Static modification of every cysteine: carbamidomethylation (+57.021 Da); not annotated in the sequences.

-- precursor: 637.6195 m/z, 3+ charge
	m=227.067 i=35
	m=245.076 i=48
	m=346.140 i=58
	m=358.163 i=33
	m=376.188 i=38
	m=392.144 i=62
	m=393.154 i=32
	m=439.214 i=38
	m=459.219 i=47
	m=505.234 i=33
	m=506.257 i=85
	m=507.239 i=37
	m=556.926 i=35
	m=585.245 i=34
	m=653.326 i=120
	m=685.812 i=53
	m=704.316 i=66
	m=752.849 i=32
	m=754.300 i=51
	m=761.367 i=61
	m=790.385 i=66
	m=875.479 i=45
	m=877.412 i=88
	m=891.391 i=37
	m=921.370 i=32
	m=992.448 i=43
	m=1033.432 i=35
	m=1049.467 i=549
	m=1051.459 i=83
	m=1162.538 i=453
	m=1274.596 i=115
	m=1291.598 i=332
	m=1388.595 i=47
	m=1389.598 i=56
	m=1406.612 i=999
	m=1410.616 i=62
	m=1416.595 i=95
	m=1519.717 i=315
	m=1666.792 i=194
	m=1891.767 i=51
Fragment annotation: 227.067 (b(2)-H2O), 245.076 (b(2)), 358.163 (internal-LDE), 376.188 (internal-DFL), 392.144 (b(3)), 439.214 (y(8)++), 505.234 (b(4)), 506.257 (y(5)), 507.239 (y(14)+++), 653.326 (y(6)), 790.385 (y(7)), 877.412 (y(8)), 891.391 (y(16)++), 992.448 (y(9)), 1049.467 (y(10)), 1162.538 (y(11)), 1291.598 (y(12)), 1388.595 (y(13)-H2O), 1389.598 (y(13)-NH3), 1406.612 (y(13)), 1519.717 (y(14)), 1666.792 (y(15))
Top candidate: EDFLDEIGDSHFSSNAK 99%
Modified residues: none
Chemical formula: C82H119N21O32
Precursor mass error: +1.9 ppm
Matched intensity: 79%
Cleavages seen: 12 of 16
Species: Flavobacterium johnsoniae
Observed mass: 1909.837 Da
Termini: one end was not made by the enzyme

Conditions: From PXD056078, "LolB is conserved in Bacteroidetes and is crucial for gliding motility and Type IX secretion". Species sampled: Flavobacterium johnsoniae. Proteolysis: trypsin. Note that the instrument was timsTOF Pro.